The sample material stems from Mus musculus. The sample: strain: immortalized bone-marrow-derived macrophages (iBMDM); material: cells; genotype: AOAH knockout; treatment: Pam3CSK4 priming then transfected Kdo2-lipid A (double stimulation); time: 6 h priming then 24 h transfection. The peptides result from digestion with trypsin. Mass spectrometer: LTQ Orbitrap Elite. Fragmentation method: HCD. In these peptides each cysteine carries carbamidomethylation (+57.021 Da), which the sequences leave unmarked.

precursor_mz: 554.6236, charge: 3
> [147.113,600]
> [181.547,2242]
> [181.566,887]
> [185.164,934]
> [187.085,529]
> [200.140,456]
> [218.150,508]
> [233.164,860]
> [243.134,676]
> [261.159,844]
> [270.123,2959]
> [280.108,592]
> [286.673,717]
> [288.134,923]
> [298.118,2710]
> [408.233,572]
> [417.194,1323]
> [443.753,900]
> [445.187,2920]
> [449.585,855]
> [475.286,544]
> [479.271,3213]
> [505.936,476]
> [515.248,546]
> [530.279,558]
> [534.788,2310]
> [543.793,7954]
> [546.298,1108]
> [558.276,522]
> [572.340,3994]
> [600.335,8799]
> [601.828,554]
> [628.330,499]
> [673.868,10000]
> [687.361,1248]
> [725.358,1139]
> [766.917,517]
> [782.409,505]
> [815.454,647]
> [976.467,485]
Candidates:
1. EWFLEAAKDPSAVAK: 99%
Modified residues: none; Monoisotopic mass: 1660.8461 Da; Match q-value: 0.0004
Peak annotations: 147.11: y1; 218.15: y2; 475.29: y5; 572.34: y6; 286.67: y6(2+); 687.36: y7; 815.45: y8; 408.23: y8(2+); 443.75: y9(2+); 479.27: y10(2+); 543.79: y11(2+); 600.34: y12(2+); 673.87: y13(2+); 449.59: y13(3+); 200.14: y2-H2O; 534.79: y11-H2O(2+); 298.12: b2-H2O; 445.19: b3-H2O; 558.28: b4-H2O; 288.13: a2; 233.16: int(FL-CO); 243.13: int(LE); 261.16: int(FL)